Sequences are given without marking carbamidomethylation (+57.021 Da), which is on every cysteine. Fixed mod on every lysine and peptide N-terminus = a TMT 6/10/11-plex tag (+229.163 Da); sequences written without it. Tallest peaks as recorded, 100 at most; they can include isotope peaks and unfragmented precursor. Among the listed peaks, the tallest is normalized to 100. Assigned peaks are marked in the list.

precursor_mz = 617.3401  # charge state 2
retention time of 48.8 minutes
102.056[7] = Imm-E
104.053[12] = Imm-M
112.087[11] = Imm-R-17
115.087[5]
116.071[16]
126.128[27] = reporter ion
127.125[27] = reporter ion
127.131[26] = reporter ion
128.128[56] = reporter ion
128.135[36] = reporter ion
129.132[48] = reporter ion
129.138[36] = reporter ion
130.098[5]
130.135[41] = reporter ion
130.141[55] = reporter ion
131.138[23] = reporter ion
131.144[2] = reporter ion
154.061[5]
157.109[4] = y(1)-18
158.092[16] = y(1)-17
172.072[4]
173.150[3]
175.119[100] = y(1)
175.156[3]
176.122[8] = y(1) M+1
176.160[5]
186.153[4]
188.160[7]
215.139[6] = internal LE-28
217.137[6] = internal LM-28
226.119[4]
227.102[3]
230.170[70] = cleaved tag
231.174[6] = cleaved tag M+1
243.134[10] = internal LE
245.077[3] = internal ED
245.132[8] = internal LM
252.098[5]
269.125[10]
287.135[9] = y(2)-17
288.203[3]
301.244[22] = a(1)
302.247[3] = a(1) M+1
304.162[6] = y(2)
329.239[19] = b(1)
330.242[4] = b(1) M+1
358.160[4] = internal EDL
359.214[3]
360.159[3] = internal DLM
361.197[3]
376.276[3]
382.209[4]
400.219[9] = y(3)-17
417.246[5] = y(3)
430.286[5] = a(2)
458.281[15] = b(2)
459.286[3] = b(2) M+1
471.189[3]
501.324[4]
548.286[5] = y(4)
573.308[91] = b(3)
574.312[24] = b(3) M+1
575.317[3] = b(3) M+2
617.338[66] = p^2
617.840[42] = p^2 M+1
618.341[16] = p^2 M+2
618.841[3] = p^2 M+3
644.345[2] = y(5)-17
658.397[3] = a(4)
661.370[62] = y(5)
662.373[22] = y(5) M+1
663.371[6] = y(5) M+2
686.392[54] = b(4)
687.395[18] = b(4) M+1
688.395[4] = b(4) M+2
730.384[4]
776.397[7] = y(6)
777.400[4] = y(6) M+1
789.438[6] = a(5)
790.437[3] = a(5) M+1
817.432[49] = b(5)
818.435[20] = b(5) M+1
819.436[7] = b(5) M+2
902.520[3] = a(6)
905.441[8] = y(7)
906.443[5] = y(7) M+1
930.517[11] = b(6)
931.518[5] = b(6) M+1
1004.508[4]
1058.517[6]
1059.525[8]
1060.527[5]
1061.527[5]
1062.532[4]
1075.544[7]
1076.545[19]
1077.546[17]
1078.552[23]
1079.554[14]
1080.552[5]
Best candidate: VEDLMLER
Confidence: 99%
Could also be: none close
Theoretical neutral mass: 1232.6638 Da; Error: +1.5 ppm; Explained intensity: 85%; Neutral mass: 1232.666 Da; Order not shown by the fragments: none

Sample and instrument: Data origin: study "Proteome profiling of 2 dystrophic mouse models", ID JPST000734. This sample is of Mus musculus origin. Digestion of the proteins employed trypsin. For these measurements the instrument was Q Exactive and fragmentation was done by HCD.